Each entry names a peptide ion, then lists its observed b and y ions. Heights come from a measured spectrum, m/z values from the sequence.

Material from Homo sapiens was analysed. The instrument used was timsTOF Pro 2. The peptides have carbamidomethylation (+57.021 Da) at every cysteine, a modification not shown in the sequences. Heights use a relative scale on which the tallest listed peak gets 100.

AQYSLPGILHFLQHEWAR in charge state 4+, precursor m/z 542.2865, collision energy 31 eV
349.6721,59.3 = y5^2
363.1663,50.7 = b3
432.2354,33.7 = y3
543.7776,42.2 = y8^2
561.2780,4.5 = y4
612.3071,48.8 = y9^2
668.8491,21.1 = y10^2
698.3369,61.8 = y5
725.3911,56.3 = y11^2
753.9019,45.7 = y12^2
802.4282,100.0 = y13^2
803.4305,37.7 = b14^2
826.3954,30.2 = y6
858.9703,40.7 = y14^2
939.4796,35.7 = y7
1086.5480,54.2 = y8
1223.6068,15.6 = y9
1506.7964,42.2 = y12

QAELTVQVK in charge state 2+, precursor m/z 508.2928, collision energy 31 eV
246.1812,6.2 = y2
374.2398,61.5 = y3
442.2296,52.2 = b4
473.3082,43.5 = y4
543.2773,57.1 = b5
574.3559,100.0 = y5
687.4399,55.9 = y6
816.4825,72.1 = y7
887.5197,29.2 = y8

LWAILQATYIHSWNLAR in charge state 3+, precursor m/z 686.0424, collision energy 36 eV
300.1707,64.3 = b2
359.2401,26.0 = y3
371.2078,100.0 = b3
442.2303,44.9 = y7^2
473.2831,26.0 = y4
484.2918,30.3 = b4
580.3040,4.9 = y9^2
597.3759,34.1 = b5
630.8278,65.4 = y10^2
659.3624,53.0 = y5
666.3464,48.1 = y11^2
730.3757,41.1 = y12^2
746.3944,42.7 = y6
786.9177,62.7 = y13^2
843.4597,41.6 = y14^2
849.4435,29.7 = b14^2
878.9783,78.4 = y15^2
883.4533,42.2 = y7
972.0179,52.4 = y16^2
996.5374,59.5 = y8
1159.6007,15.7 = y9
1260.6484,33.5 = y10
1331.6855,35.1 = y11

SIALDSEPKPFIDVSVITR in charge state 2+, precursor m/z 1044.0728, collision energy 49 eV
587.3035,81.2 = b6
674.4196,79.7 = y6
716.3461,100.0 = b7
789.4465,68.8 = y7
902.5306,14.1 = y8
941.4938,60.9 = b9
1146.6517,50.0 = y10
1371.7994,60.9 = y12

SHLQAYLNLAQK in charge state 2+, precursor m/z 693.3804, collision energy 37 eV
225.0982,86.3 = b2
338.1823,47.0 = b3
346.2085,57.3 = y3
459.2926,76.9 = y4
537.2780,25.6 = b5
573.3355,100.0 = y5
686.4196,53.0 = y6
700.3413,45.3 = b6
813.4254,41.9 = b7
849.4829,53.0 = y7
920.5200,23.9 = y8
1040.5524,60.7 = b9
1048.5786,48.7 = y9
1161.6626,47.9 = y10